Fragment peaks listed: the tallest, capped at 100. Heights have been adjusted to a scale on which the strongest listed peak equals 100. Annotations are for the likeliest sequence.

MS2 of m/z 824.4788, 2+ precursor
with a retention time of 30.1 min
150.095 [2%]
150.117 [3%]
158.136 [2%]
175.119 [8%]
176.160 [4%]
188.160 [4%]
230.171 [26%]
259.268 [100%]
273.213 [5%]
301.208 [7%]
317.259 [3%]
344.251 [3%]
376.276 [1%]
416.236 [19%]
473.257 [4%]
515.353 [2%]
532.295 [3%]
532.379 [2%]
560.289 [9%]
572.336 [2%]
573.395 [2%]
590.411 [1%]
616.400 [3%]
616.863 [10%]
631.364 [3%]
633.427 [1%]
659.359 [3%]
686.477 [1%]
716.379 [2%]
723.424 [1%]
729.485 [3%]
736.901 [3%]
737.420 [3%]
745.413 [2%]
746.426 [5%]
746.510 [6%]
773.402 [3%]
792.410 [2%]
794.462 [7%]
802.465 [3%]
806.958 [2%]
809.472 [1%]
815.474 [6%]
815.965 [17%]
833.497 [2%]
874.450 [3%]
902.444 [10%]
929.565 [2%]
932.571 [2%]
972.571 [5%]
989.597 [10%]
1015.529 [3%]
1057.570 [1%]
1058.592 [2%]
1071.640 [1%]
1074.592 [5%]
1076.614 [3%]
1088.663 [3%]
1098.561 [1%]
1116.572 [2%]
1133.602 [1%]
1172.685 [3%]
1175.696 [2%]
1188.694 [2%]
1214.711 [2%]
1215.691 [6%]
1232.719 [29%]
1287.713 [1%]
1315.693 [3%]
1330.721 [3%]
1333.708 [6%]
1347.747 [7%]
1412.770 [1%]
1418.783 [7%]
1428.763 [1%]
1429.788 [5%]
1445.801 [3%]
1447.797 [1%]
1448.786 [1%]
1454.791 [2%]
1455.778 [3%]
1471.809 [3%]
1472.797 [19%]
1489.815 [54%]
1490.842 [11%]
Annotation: 175.12 [y1+], 532.38 [y2+], 633.43 [y3+], 746.51 [y4+], 932.57 [y6+], 989.60 [y7+], 1088.66 [y8+], 1175.70 [y9+], 1232.72 [y10+], 616.86 [y10++], 1347.75 [y11+], 301.21 [b1+], 416.24 [b2+], 473.26 [b3+], 560.29 [b4+], 659.36 [b5+], 716.38 [b6+], 773.40 [b7+], 902.44 [b8+], 1015.53 [b9+], 1116.57 [b10+], 737.42 [b11++], 515.35 [y2-NH3+], 616.40 [y3-NH3+], 729.49 [y4-NH3+], 972.57 [y7-NH3+], 1071.64 [y8-NH3+], 1214.71 [y10-H2O+], 1215.69 [y10-NH3+], 1330.72 [y11-NH3+], 1098.56 [b10-H2O+], 273.21 [a1+], 532.30 [a4+], 631.36 [a5+], 874.45 [a8+], 815.47 [precursor-H2O++], 815.97 [precursor-NH3++], 230.17 [intact tag]
Proposed sequence: [TMT6plex]-AN[Deamidated]GSVGGEITK[TMT6plex]R
Estimated probability: 0.99
PTMs: a TMT 6/10/11-plex tag on the N-terminus, deamidation on N2 and a TMT 6/10/11-plex tag on K11
Calculated mass: 1646.9357 Da
Error: +4.4 ppm
Backbone bonds with an ion: 11 of 11
Precursor neutral mass: 1646.943 Da
Order taken from the database: none

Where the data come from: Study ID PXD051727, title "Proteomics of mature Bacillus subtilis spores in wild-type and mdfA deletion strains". The sample comes from Bacillus subtilis PY79. Conditions of this sample: strain: PY79; material: mature spores; extract: high pH reversed-phase peptide fraction; fraction: 4. Peptides were generated by digestion with trypsin. These spectra were measured on Orbitrap Fusion.